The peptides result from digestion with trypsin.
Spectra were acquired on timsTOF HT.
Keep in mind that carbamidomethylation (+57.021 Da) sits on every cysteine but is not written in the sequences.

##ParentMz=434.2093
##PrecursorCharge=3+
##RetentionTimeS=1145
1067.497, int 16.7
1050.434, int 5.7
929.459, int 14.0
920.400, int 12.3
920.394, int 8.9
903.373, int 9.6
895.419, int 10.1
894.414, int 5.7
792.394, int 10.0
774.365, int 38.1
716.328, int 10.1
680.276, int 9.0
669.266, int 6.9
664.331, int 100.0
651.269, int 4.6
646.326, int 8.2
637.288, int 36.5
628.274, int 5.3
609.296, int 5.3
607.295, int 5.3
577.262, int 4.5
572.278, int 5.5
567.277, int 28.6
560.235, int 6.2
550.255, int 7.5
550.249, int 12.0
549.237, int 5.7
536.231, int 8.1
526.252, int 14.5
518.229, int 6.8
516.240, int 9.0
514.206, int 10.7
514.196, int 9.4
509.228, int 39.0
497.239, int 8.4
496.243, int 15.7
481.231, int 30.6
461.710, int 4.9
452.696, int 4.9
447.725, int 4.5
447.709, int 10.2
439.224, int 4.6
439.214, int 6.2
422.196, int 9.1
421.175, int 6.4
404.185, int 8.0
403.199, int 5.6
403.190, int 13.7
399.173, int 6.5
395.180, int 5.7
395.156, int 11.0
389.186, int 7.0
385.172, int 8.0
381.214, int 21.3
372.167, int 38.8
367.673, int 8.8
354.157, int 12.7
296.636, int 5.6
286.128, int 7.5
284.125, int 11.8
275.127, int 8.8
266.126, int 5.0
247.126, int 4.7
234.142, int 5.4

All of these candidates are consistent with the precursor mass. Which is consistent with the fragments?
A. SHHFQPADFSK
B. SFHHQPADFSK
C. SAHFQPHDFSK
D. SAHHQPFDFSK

It is B, SFHHQPADFSK. Matched b and y ions by option: 12 for A, 14 for B, 6 for C and 6 for D.

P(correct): 0.99
Labelled peaks: y6 at 664.33; b4 at 509.23; b3 at 372.17; y7-H2O at 774.37; b5 at 637.29; a4 at 481.23; y5 at 567.28; y3 at 381.21; y4 at 496.24; y8 at 929.46; b7++ at 403.19; b3-H2O at 354.16; b8 at 920.40; y5-NH3 at 550.25; int PAD at 284.13; b6-H2O at 716.33; y7 at 792.39; b8-NH3 at 903.37; int FHH at 422.20; int HH at 275.13; b6++ at 367.67; y6-H2O at 646.33; int FHHQ at 550.26; int PADFS at 518.23; int ADFS at 421.18; b9-NH3 at 1050.43; y2 at 234.14; y10++ at 607.30; int HQ at 266.13